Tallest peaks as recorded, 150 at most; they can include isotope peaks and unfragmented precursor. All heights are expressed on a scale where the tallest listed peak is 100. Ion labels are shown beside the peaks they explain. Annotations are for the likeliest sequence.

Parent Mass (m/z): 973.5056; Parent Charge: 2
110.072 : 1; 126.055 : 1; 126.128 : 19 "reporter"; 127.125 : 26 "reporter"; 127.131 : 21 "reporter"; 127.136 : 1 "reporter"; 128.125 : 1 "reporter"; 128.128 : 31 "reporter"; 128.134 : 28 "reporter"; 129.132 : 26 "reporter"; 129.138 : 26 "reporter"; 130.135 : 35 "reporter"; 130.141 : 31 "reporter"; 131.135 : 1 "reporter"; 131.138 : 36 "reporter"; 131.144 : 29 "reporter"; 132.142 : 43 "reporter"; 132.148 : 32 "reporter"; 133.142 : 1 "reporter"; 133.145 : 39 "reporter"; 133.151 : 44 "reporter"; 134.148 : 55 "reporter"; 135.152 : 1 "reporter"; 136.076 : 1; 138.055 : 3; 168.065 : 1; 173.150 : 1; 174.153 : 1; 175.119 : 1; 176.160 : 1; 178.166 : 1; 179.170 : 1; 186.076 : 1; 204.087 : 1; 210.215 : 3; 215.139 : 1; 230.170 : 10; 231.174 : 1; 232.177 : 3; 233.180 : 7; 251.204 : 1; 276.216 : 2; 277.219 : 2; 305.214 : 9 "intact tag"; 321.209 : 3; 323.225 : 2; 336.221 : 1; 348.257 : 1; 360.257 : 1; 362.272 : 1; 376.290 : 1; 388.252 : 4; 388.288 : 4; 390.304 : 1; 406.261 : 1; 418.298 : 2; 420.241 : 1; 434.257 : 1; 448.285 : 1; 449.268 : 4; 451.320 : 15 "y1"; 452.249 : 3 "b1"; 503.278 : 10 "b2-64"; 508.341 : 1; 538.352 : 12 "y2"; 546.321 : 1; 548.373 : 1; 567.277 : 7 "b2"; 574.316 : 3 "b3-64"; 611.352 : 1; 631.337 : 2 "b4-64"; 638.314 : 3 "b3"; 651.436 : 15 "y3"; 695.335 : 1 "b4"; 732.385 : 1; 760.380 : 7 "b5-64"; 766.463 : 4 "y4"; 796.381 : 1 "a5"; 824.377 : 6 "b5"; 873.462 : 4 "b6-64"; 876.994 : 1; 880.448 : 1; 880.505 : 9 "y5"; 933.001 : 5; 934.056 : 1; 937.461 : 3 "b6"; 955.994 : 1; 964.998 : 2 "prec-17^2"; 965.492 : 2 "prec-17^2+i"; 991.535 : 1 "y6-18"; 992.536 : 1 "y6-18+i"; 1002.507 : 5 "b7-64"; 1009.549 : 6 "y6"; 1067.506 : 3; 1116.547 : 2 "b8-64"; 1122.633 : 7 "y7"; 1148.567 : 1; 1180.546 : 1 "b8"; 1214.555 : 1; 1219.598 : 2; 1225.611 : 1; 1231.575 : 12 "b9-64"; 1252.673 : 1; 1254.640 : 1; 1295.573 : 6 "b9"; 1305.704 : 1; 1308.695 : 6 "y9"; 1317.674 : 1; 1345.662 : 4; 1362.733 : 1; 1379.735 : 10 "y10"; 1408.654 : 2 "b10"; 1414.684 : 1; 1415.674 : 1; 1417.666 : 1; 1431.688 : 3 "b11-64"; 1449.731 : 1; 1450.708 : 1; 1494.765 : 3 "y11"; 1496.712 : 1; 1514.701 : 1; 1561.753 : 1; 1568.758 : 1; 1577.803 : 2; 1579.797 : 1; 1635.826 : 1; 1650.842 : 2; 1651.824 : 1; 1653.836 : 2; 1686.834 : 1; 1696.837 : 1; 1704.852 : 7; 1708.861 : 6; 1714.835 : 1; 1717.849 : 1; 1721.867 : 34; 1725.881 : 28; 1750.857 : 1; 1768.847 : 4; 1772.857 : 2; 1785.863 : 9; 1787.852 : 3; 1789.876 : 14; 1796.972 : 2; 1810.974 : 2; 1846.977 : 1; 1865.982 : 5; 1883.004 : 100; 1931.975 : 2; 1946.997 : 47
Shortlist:
1. (tmtpro)-M(ox)DAGELENDLSK(tmtpro) 0.99
Mods: a TMTpro tag on the N-terminus, oxidation on M1 and a TMTpro tag on K12
Formula: C69[13C]14H138N16[15N]4O30S
Monoisotopic mass: 1944.9960 Da
Precursor error: +0.4 ppm
Protein match: Large neutral amino acids transporter small subunit 2 (SLC7A8, A0A9F2RBW7)
Location: 457-468
Observed mass: 1944.997 Da
Residues whose order the peaks leave open: none

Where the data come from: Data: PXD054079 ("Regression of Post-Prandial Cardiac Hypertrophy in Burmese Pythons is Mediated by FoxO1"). The sample was sourced from Python bivittatus. Sample conditions: material: heart ventricle tissue; mixed: pooled feeding timepoints (TMT multiplex). Cleavage enzyme: trypsin. Mass spectrometer: Q Exactive HF-X. Fragment m/z values are singly charged equivalents where a charge could be assigned, and as recorded otherwise.